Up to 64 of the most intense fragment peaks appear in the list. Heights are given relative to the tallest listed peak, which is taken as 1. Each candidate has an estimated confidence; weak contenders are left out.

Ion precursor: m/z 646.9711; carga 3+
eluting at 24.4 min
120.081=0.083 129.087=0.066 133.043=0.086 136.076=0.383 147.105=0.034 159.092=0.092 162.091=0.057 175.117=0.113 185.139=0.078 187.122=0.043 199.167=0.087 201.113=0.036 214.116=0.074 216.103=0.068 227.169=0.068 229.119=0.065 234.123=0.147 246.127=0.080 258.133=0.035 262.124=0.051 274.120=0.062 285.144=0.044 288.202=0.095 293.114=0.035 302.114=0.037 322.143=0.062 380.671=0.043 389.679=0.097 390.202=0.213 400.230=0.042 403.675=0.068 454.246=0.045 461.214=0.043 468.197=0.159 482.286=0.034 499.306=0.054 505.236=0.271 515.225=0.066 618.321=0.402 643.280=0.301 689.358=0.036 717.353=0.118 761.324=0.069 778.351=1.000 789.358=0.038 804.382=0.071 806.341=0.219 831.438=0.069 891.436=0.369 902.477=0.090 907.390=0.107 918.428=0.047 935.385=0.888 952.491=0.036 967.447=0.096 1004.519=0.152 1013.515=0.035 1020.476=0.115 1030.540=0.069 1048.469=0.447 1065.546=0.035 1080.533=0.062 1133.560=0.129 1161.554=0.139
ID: [Carbamidomethyl]-ADRDQYELLC[Carbamidomethyl]LDNTR (very low); else AD[Carbamidomethyl]RDQYELLC[Carbamidomethyl]LDNTR (very low); else ADRD[Carbamidomethyl]QYELLC[Carbamidomethyl]LDNTR (very low)
Positional isomers that this scan does not fully resolve.
Precursor neutral mass: 1937.891 Da
Peak assignments for the leading candidate: 778.35 y6, 935.39 b7, 1048.47 b8, 618.32 y5, 136.08 immonium Y, 891.44 y7, 643.28 b5, 505.24 y4, 806.34 b6, 468.20 b7^2, 1004.52 y8, 1161.55 b9, 1133.56 y9, 1020.48 a8, 175.12 y1, 907.39 a7, 389.68 y6^2, 133.04 immonium C(cam), 246.13 int. LC[Carbamidomethyl]-CO, 761.32 y6-NH3, 403.68 b6^2, 515.23 b4, 229.12 int. LD, 322.14 b5^2, 274.12 int. LC[Carbamidomethyl], 380.67 y6-H2O^2, 293.11 int. YE

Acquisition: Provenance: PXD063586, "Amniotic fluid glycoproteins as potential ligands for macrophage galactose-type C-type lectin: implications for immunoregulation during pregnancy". The biological material was derived from Homo sapiens. Sample conditions: material: amniotic fluid. Enzyme: trypsin. Acquired on Orbitrap Exploris 480.